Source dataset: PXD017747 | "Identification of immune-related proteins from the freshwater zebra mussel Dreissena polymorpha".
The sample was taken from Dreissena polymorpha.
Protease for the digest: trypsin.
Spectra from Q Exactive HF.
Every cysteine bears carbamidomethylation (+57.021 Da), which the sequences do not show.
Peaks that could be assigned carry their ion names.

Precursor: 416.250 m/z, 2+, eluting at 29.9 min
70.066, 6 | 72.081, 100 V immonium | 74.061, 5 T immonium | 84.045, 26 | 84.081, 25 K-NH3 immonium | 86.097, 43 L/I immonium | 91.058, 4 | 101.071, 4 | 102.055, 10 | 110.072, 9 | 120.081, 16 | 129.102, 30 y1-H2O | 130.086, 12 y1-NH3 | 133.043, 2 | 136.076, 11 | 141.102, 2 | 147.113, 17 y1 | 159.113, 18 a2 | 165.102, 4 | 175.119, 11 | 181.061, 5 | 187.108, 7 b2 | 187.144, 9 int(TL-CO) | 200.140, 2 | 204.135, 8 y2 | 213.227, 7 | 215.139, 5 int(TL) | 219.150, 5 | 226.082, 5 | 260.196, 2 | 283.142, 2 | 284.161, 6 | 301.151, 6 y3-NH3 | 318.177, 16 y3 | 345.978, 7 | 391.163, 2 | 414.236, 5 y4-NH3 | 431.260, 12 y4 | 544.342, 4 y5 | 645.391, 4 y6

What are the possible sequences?
VSTLINGK, probability 0.99